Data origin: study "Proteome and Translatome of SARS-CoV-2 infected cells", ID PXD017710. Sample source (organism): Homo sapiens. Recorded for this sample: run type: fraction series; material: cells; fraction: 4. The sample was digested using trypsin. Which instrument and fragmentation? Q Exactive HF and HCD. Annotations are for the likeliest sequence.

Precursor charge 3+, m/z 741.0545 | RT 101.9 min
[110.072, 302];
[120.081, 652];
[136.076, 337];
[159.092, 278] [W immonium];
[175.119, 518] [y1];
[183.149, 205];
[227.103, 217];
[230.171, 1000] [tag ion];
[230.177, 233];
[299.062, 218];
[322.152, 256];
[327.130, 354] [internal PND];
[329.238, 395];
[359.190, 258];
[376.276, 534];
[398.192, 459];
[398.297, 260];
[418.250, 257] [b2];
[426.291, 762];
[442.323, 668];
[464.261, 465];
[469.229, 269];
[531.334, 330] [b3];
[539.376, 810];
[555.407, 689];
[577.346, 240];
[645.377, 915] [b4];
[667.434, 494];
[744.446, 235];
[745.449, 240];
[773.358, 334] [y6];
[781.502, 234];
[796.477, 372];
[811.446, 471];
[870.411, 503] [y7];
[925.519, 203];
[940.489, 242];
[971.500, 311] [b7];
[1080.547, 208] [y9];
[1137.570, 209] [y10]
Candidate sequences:
* [TMT6plex]-TSLNPNDLGPLPPGWEER: 0.99
Modifications: a TMT 6/10/11-plex tag on the N-terminus | Formula: C96[13C]4H154N25[15N]O31 | Theoretical neutral mass: 2220.1378 Da | Precursor mass error: +1.7 ppm | Cleavages seen: 9 of 17 | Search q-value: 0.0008 | Precursor neutral mass: 2220.142 Da | Order not fixed by the main ion series: T1-S2, P5-D7, P10-L11, P13-E17
Further peaks fit a co-eluting peptide: [TMT6plex]-PVLQEENNQESFIAFAR, charge 3, m/z 741.05; its peaks: 426.291: b2 | 464.261: y4 | 539.376: b3 | 577.346: y5 | 667.434: b4 | 796.477: b5 | 811.446: y7 | 925.519: b6 | 940.489: y8